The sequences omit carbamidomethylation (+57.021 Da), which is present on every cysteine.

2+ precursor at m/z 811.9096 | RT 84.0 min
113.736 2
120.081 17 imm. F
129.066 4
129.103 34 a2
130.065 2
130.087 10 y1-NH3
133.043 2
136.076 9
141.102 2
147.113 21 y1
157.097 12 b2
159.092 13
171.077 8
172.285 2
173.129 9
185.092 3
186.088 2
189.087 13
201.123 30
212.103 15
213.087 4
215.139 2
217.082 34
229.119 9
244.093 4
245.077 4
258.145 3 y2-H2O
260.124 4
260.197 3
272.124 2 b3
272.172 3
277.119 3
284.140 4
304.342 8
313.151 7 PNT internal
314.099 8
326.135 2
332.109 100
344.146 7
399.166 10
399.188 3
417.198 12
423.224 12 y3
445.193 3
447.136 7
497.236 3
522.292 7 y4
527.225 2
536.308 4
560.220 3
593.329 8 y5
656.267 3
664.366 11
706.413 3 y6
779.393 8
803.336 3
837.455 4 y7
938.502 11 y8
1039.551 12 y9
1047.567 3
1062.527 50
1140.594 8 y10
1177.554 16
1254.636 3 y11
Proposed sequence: GVDPNTTTMLAVFEK
Reliability: 99%
Mods: none
Molecular formula: C71H115N17O24S
Theoretical neutral mass: 1621.8022 Da
Error: +1.5 ppm
Bond coverage: 12 of 14
Residues whose order the peaks leave open: G1-V2, F13-E14
Probable second peptide in the scan: TDDIDPWDQEFLK, charge 2, m/z 811.37; its peaks: b2 217.082, y2 260.197, b3 332.109, b4 445.193, y4 536.308, b5 560.220, y5 664.366, y6 779.393, y8 1062.527, y9 1177.554

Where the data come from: Protease used: trypsin. The experiment used Q Exactive as its mass spectrometer.